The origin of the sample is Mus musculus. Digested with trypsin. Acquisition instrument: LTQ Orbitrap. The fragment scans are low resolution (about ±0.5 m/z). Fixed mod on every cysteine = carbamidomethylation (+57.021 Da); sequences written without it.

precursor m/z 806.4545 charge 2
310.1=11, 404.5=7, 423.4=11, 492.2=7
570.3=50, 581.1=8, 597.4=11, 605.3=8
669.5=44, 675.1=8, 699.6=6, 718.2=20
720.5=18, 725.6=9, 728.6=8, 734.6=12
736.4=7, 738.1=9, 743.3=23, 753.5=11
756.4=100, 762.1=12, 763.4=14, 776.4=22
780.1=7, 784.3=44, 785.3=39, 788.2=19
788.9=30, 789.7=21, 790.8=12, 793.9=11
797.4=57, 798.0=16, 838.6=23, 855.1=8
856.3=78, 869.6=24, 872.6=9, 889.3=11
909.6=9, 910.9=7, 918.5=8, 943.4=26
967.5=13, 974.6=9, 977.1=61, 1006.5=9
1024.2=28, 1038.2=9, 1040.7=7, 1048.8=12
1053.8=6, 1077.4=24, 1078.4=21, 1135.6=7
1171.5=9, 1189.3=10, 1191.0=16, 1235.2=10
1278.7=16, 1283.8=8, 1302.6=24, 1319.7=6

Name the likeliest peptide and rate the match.
1. SSELAAALLSVFLER(+6.02) (0.99)

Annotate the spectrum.
| m/z | ion |
|---|---|
| 310.1 | y2 |
| 423.4 | y3 |
| 570.3 | y4 |
| 669.5 | y5 |
| 756.4 | y6 |
| 869.6 | y7 |
| 492.2 | y8²⁺ |
| 1053.8 | y9 |
| 743.3 | b8 |
| 856.3 | b9 |
| 943.4 | b10 |
| 1302.6 | b13 |
| 838.6 | b9-H2O |
| 1171.5 | b12-H2O |
| 797.4 | prec-H2O²⁺ |

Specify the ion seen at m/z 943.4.
The ion observed at m/z 943.4 is b10. It represents the first 10 residues (SSELAAALLS), charge 1+.

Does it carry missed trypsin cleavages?
The peptide contains none.